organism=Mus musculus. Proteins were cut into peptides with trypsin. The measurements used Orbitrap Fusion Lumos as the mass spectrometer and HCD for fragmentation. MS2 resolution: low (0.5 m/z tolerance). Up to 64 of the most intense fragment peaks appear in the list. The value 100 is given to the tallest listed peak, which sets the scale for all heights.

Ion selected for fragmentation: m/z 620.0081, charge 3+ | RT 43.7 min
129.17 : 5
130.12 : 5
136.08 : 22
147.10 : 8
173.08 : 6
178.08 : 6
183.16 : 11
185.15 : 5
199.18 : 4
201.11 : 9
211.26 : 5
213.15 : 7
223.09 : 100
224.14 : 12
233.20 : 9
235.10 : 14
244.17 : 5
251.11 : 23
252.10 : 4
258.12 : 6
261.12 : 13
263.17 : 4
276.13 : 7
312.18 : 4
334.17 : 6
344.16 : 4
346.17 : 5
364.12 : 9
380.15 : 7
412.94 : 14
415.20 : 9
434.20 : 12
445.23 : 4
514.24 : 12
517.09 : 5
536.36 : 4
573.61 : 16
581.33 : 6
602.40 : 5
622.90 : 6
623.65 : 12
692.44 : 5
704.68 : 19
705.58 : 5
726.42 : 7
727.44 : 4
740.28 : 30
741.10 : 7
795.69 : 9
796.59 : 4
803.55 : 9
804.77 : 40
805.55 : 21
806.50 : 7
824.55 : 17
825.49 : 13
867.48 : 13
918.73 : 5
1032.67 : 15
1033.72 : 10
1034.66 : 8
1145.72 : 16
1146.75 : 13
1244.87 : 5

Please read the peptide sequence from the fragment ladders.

For the precursor at m/z 620.0081 in charge state 3+, the neutral mass is 1857.002 Da.

y series (read from the C-terminus; start 19.018, water plus a proton):
y1 147.10: +128.08 = K/Q
y2 276.13: +129.03 = E
y4 536.36: +260.23 = possibly E + M, or F + L/I, or L/I + M(+15.99), or P + Y
y5 692.44: +156.08 = R
y7 918.73: +226.29 = possibly E + P, or L/I + L/I
y8 1032.67: +113.94 = N
y9 1145.72: +113.05 = L/I
y10 1244.87: +99.15 = V
Last y -> MH+ (whole peptide): 613.14 = a gap of unknown composition

Take a proton (1.007) as the start and read the b series from the N-terminus:
b2 251.11: +250.10 = possibly C + F, or C + M(+15.99), or H + L/I, or S + Y
b3 380.15: +129.04 = E

b 380.15 plus y 1244.87 differs from the neutral mass plus two protons by 234.00 = a gap of unknown composition

So far the sequence reads [250.10 Da]E[234.00 Da]VLN[226.29 Da]R[260.23 Da]E(K/Q), with masses in place of the unread parts. Each L may be isoleucine.

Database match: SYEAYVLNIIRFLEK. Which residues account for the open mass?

250.10 Da is SY, whose residues add up to 250.095.
234.00 Da is AY, whose residues add up to 234.100.
226.29 Da is II, whose residues add up to 226.168.
260.23 Da is FL, whose residues add up to 260.152.
The whole peptide comes to 1857.004 Da, against 1857.002 measured.

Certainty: 0.99
Peak assignments:
129.17: y1-H2O
136.08: imm Y
147.10: y1
223.09: a2
233.20: b2-H2O
251.11: b2
258.12: y2-H2O
276.13: y2
380.15: b3
517.09: y8++
536.36: y4
573.61: y9++
622.90: y10++
692.44: y5
704.68: y11++
726.42: b12-H2O++
740.28: y12++
795.69: y13-H2O++
804.77: y13++
918.73: y7
1032.67: y8
1033.72: y8 isotope
1145.72: y9
1146.75: y9 isotope
1244.87: y10